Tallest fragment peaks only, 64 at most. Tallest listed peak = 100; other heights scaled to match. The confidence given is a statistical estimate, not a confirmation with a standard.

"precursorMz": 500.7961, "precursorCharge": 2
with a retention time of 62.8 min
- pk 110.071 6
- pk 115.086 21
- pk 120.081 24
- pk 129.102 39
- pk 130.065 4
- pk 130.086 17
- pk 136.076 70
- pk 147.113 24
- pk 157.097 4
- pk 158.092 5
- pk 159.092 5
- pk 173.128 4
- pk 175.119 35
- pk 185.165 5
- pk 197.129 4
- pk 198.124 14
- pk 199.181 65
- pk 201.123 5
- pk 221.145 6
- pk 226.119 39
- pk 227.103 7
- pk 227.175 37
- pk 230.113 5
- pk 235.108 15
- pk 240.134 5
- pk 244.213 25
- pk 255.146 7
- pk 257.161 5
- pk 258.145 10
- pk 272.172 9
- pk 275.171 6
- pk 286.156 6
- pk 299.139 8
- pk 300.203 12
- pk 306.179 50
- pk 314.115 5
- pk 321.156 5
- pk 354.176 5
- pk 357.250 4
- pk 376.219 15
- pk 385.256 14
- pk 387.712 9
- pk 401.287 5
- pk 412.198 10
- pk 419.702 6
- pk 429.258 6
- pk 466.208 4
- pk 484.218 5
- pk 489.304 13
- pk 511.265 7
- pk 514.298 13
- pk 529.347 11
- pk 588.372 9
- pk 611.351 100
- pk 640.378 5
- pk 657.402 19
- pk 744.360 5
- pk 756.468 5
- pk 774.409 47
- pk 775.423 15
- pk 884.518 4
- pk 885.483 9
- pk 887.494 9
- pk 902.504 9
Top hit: LLYPELPR
Probability: 99%
Modified residues: none | Theoretical neutral mass: 999.5753 Da | Matched intensity: 49% | Backbone bonds with an ion: 7 of 7 | Source protein: MutT/nudix family protein (EHI_098250, C4LXA8) | Stretches of unproven order: none
Matched peaks: 136.076: Imm-Y, 158.092: y1-17, 175.119: y1, 199.181: a2, 227.103: int PE, 227.175: b2, 255.146: y2-17, 272.172: y2, 306.179: y5^2+, 385.256: y3, 387.712: y6^2+, 514.298: y4, 611.351: y5, 774.409: y6, 887.494: y7

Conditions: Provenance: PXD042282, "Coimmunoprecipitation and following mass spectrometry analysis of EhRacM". The sample originates from Entamoeba histolytica HM-1:IMSS. The digestion used trypsin. Mass spectrometer: Orbitrap Fusion Lumos.